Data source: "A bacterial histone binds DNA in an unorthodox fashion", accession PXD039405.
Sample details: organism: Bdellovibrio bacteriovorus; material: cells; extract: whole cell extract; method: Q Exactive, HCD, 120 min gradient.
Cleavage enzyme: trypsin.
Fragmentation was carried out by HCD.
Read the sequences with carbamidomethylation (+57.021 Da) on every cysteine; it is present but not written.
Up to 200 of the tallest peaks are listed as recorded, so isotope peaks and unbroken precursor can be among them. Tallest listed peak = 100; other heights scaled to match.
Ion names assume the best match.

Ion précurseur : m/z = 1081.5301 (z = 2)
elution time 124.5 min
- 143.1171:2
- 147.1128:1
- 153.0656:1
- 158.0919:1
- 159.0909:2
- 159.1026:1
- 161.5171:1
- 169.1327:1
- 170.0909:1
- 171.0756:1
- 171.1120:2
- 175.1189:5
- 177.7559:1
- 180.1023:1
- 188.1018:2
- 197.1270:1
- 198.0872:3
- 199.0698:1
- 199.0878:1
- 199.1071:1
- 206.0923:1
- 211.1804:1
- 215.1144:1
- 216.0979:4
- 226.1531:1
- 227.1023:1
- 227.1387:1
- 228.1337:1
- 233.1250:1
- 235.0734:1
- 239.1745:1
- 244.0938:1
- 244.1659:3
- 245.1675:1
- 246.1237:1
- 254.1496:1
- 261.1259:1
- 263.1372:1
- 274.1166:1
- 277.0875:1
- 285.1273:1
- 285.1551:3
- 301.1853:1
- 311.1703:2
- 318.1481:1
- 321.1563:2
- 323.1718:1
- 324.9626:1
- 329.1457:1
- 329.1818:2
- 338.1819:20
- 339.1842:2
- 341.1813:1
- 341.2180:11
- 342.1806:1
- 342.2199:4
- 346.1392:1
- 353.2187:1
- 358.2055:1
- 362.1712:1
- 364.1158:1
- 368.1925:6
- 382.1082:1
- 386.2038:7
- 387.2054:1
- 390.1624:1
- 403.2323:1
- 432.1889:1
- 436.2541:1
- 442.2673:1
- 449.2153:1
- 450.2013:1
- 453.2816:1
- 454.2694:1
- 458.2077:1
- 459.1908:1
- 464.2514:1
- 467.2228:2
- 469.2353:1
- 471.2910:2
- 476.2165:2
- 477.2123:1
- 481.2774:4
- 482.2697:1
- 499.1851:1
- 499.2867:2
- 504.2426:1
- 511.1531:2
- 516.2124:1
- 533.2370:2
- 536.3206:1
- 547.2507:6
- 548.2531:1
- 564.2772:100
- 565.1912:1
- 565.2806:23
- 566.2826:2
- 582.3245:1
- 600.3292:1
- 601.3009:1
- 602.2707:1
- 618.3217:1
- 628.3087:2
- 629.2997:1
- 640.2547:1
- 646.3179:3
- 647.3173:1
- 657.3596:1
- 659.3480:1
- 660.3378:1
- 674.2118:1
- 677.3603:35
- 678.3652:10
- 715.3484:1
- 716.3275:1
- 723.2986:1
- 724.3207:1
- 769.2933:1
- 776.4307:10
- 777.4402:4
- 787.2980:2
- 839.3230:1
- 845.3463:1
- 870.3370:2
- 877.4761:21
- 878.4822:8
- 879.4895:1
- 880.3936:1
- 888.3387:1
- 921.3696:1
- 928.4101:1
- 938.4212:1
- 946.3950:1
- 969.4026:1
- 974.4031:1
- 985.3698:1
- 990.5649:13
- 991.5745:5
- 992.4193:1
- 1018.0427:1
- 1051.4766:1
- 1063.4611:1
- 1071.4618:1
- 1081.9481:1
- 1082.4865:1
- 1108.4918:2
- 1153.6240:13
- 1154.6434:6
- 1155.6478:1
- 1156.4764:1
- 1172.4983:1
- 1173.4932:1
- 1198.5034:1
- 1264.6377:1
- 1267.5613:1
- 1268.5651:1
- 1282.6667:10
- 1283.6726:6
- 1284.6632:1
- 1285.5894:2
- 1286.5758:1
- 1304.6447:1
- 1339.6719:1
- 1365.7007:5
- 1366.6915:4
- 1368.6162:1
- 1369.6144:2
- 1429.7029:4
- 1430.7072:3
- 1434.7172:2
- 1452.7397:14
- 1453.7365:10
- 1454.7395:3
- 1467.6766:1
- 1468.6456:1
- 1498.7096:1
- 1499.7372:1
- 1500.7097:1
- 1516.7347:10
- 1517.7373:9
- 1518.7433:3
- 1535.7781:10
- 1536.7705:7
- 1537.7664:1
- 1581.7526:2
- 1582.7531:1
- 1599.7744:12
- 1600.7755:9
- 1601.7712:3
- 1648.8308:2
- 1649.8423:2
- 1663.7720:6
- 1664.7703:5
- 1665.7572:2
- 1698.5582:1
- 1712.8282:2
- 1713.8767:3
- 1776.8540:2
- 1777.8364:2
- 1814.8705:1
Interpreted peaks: 175.12 = y1 +R, 338.18 = y2 +Y, 467.22 = y3 +E, 564.28 = y4 +P, 677.36 = y5 +I, 776.43 = y6 +V, 877.48 = y7 +T, 990.56 = y8 +L, 1153.62 = y9 +Y, 1282.67 = y10 +E, 1429.70 = y11 +M[+15.9949], 715.35 = y11++, 1516.73 = y12 +S, 1663.77 = y13 +M[+15.9949], 1776.85 = y14 +L, 171.11 = b2 +GI, 285.16 = b3 +N, 386.20 = b4 +T, 499.29 = b5 +L, 646.32 = b6 +M[+15.9949], 880.39 = b8 +SM[+15.9949], 1172.50 = b10 +EY, 1285.59 = b11 +L, 158.09 = y1-NH3, 321.16 = y2-NH3, 449.22 = y3-H2O, 450.20 = y3-NH3, 547.25 = y4-NH3, 659.35 = y5-H2O, 660.34 = y5-NH3, 1365.70 = y11-CH4SO, 1452.74 = y12-CH4SO, 1599.77 = y13-CH4SO, 368.19 = b4-H2O, 481.28 = b5-H2O, 582.32 = b6-CH4SO, 628.31 = b6-H2O, 629.30 = b6-NH3, 716.33 = b7-NH3, 1108.49 = b10-CH4SO, 1267.56 = b11-H2O, 1368.62 = b12-H2O, 1467.68 = b13-H2O, 1581.75 = b14-NH3, 143.12 = a2, 358.21 = a4, 471.29 = a5, 188.10 = internal NT-CO, 198.09 = internal NT-H2O, 199.11 = internal PE-CO, 216.10 = internal NT, 227.10 = internal PE, 228.13 = internal IN, 235.07 = internal M[+15.9949]S, 261.13 = internal LM[+15.9949], 277.09 = internal M[+15.9949]E, 311.17 = internal INT-H2O, 329.18 = internal INT, 362.17 = internal TLM[+15.9949], 364.12 = internal SM[+15.9949]E, 382.11 = internal M[+15.9949]SM[+15.9949], 390.16 = internal PEY, 442.27 = internal INTL, 476.22 = internal NTLM[+15.9949], 511.15 = internal M[+15.9949]SM[+15.9949]E, 339.18 = y2 13C, 387.21 = b4 13C, 548.25 = y4-NH3 13C, 565.28 = y4 13C, 566.28 = y4 13C2, 647.32 = b6 13C, 678.37 = y5 13C, 777.44 = y6 13C, 878.48 = y7 13C, 879.49 = y7 13C2, 991.57 = y8 13C, 1268.57 = b11-H2O 13C, 1283.67 = y10 13C, 1430.71 = y11 13C, 1453.74 = y12-CH4SO 13C, 1454.74 = y12-CH4SO 13C2, 1517.74 = y12 13C, 1518.74 = y12 13C2, 1582.75 = b14-NH3 13C, 1600.78 = y13-CH4SO 13C, 1601.77 = y13-CH4SO 13C2, 1664.77 = y13 13C
Proposed sequence: GINTLM[+15.9949]SM[+15.9949]EYLTVIPEYR
Estimated probability: 99%
Could also be: none
PTMs: oxidation on M6 and oxidation on M8; Elemental formula: C95H152N22O31S2; Error: +1.0 ppm; Matched intensity: 79%; Cleavages seen: 16 of 17; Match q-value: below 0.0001; Species: Bdellovibrio bacteriovorus; Observed mass: 2161.046 Da